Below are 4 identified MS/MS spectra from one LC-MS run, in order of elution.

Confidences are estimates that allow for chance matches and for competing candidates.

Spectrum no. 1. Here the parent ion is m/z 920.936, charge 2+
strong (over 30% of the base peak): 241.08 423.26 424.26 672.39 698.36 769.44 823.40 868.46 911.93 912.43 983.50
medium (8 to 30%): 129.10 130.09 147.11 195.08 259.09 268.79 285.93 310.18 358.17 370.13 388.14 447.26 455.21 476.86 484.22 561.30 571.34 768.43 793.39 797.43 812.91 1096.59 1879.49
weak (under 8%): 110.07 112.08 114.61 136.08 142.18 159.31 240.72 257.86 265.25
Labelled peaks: [(147.11, "y1 +K"), (561.30, "y4 +REE"), (698.36, "y5 +H"), (797.43, "y6 +V"), (868.46, "y7 +A"), (983.50, "y8 +D"), (1096.59, "y9 +L"), (259.09, "b2 +Q[Deamidated]E"), (388.14, "b3 +E"), (129.10, "y1-H2O"), (130.09, "y1-NH3"), (241.08, "b2-H2O"), (370.13, "b3-H2O"), (911.93, "parent-H2O++"), (358.17, "internal-LED"), (110.07, "imm. H"), (912.43, "parent-H2O++ M+1")]
Best hit: Q[Deamidated]EELEDLDAVHREEK (very strong, 99%)

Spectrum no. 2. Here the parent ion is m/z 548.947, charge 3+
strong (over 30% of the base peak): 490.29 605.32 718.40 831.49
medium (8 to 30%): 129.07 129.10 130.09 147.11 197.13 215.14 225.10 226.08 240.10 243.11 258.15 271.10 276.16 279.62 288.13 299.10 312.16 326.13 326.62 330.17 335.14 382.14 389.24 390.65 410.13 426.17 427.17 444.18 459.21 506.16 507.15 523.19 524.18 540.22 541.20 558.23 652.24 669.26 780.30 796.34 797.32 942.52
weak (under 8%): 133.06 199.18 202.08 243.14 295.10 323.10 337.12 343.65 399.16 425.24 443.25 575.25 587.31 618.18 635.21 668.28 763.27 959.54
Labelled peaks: [(147.11, "y1 +K"), (276.16, "y2 +E"), (389.24, "y3 +L"), (490.29, "y4 +T"), (605.32, "y5 +D"), (718.40, "y6 +I"), (831.49, "y7 +I"), (959.54, "y8 +Q"), (243.11, "b2 +QN"), (444.18, "b4 +SN"), (558.23, "b5 +N"), (129.10, "y1-H2O"), (130.09, "y1-NH3"), (258.15, "y2-H2O"), (587.31, "y5-H2O"), (942.52, "y8-NH3"), (225.10, "b2-H2O"), (226.08, "b2-NH3"), (426.17, "b4-H2O"), (540.22, "b5-H2O"), (541.20, "b5-NH3"), (668.28, "b6-H2O"), (669.26, "b6-NH3"), (796.34, "b7-H2O"), (797.32, "b7-NH3"), (197.13, "internal-TL-H2O"), (202.08, "internal-NS"), (215.14, "internal-TL"), (243.14, "internal-LE"), (443.25, "internal-IIDT"), (459.21, "internal-DTLE")]
Best hit: QNSNNQQIIDTLEK (very strong, 99%)

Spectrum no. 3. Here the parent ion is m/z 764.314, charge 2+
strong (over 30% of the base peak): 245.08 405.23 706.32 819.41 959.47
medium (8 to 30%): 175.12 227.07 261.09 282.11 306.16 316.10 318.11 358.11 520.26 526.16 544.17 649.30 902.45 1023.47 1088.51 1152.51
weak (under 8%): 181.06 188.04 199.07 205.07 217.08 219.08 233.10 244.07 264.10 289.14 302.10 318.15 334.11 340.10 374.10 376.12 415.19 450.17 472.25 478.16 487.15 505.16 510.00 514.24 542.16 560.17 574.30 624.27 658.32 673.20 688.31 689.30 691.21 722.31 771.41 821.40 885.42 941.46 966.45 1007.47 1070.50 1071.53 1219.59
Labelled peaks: [(175.12, "y1 +R"), (306.16, "y2 +M"), (405.23, "y3 +V"), (520.26, "y4 +D"), (649.30, "y5 +E"), (706.32, "y6 +G"), (819.41, "y7 +L"), (966.45, "y8 +M[Oxidation]"), (1023.47, "y9 +G"), (1152.51, "y10 +E"), (245.08, "b2 +ED"), (376.12, "b3 +M"), (505.16, "b4 +E"), (289.14, "y2-NH3"), (688.31, "y6-H2O"), (689.30, "y6-NH3"), (902.45, "y8-CH4SO"), (959.47, "y9-CH4SO"), (1088.51, "y10-CH4SO"), (227.07, "b2-H2O"), (358.11, "b3-H2O"), (487.15, "b4-H2O"), (544.17, "b5-H2O"), (691.21, "b6-H2O"), (217.08, "a2"), (205.07, "internal-GM[Oxidation]"), (233.10, "internal-ME-CO"), (261.09, "internal-ME"), (302.10, "internal-GED"), (316.10, "internal-EGM[Oxidation]-H2O"), (318.11, "internal-MEG"), (318.15, "internal-GM[Oxidation]L"), (334.11, "internal-EGM[Oxidation]")]
Best hit: EDMEGM[Oxidation]LGEDVMR (very strong, 99%)

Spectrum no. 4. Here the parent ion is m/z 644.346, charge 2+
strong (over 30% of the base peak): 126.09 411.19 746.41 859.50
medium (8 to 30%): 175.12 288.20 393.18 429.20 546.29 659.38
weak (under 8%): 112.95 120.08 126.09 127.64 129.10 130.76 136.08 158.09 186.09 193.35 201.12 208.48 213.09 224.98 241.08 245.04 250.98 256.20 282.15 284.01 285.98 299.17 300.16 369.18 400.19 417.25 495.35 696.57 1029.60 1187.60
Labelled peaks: [(175.12, "y1 +R"), (288.20, "y2 +L"), (417.25, "y3 +E"), (546.29, "y4 +E"), (659.38, "y5 +L"), (746.41, "y6 +S"), (859.50, "y7 +I"), (1029.60, "y8 +K[Acetyl]"), (429.20, "b3 +EEK[Acetyl]"), (158.09, "y1-NH3"), (241.08, "b2-H2O"), (411.19, "b3-H2O"), (201.12, "internal-IS"), (282.15, "internal-EK[Acetyl]-H2O"), (300.16, "internal-EK[Acetyl]"), (126.09, "imm. K(ac)-NH3")]
Best hit: EEK[Acetyl]ISLEELR (strong, 90%); else [Acetyl]-EEKISLEELR (very weak, 5%)

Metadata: The sample was obtained from Homo sapiens. Proteins were subjected to digestion with trypsin. Tandem mass spectra were obtained by HCD.